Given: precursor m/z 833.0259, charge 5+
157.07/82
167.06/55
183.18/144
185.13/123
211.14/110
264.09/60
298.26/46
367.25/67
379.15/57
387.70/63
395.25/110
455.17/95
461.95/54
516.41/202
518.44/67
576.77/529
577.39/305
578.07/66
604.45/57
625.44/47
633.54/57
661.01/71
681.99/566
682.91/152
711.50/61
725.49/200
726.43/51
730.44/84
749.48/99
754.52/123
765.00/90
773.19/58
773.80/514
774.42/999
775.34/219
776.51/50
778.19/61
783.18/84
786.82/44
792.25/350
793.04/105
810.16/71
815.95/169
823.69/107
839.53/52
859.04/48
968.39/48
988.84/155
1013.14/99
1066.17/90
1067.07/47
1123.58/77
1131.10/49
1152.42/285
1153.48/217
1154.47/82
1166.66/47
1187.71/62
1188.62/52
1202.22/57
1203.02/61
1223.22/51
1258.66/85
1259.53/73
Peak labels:
| m/z | ion |
|---|---|
| 774.42 | y8 |
| 968.39 | y10 +GH |
| 1152.42 | y12 +PS |
| 576.77 | y12(2+) |
| 681.99 | y14(2+) +PL |
| 725.49 | y15(2+) +S |
| 773.80 | y16(2+) +P |
| 823.69 | y17(2+) +V |
| 859.04 | y18(2+) +A |
| 211.14 | b2 +LP |
| 298.26 | b3 +S |
| 518.44 | b9(2+) |
| 625.44 | b11(2+) +LT |
| 661.01 | b12(2+) +A |
| 1066.17 | b19(2+) |
| 1187.71 | b21(2+) +NE |
| 1223.22 | b22(2+) +A |
| 815.95 | b22(3+) |
| 1258.66 | b23(2+) +A |
| 157.07 | y1-H2O |
| 183.18 | a2 |
| 749.48 | y23(3+) or b20(3+) |
| 792.25 | b21(3+) or b7 |
| 775.34 | y8 iso1 |
| 1153.48 | y12 iso1 |
Top hit: LPSLQRPQDLTALEESHSQNEAAVPSPLPSGHPASGSSLR
Match probability: 0.99
Mods: none; Share of listed intensity explained: 61%; Bond coverage: 15 of 39; Source protein: Ada2a-containing complex component 3, isoform D (Atac3, M9NFF9); Position in protein: 434-473; Neutral mass: 4160.093 Da

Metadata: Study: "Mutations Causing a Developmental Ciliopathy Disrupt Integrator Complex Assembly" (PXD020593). The study's record names Drosophila melanogaster and Homo sapiens. Sample conditions: strain: S2. Enzymatic digestion was performed using trypsin. The mass spectrometer used for acquisition was Orbitrap Fusion. Expect fragment mass errors of up to 0.5 m/z.